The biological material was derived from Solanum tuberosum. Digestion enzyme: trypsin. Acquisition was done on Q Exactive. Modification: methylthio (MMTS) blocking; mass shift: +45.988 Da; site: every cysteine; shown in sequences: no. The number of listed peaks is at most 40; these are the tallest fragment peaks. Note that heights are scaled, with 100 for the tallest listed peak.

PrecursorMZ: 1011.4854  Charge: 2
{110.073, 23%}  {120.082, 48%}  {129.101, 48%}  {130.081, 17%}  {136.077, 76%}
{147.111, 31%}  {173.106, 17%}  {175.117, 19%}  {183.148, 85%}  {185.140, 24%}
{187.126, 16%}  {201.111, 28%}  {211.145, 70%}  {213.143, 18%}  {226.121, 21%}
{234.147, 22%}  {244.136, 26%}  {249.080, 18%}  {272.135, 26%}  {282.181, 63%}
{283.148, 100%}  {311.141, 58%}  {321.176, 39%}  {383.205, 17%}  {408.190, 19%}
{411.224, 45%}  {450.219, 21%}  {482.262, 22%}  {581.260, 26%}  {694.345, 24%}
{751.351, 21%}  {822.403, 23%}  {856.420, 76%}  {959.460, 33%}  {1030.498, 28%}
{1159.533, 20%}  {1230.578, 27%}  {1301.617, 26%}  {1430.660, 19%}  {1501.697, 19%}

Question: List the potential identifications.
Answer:
* YFPLAEAAEAHQLMESSK (firm)

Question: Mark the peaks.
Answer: 110.073: H immonium; 120.082: F immonium; 129.101: y1-H2O; 136.077: Y immonium; 147.111: y1; 183.148: int. PL-CO; 211.145: int. PL; 234.147: y2; 282.181: int. PLA; 283.148: a2; 311.141: b2; 321.176: y3; 408.190: b3; 411.224: int. PLAE; 450.219: y4; 482.262: int. PLAEA; 581.260: y5; 694.345: y6; 751.351: y14++; 822.403: y7; 856.420: y16++; 959.460: y8; 1030.498: y9; 1159.533: y10; 1230.578: y11; 1301.617: y12; 1430.660: y13; 1501.697: y14

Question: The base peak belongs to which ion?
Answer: The peak at m/z 283.148 belongs to a2, i.e. the first 2 residues (YF), charge 1+, minus CO.

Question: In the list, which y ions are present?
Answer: y1, y2, y3, y4, y5, y6, y7, y8, y9, y10, y11, y12, y13, y14 and y16.

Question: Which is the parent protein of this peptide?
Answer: NADPH quinone oxidoreductase (LOC102583953, M1C1K7), residues 299 to 316.

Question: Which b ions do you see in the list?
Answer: b2 and b3.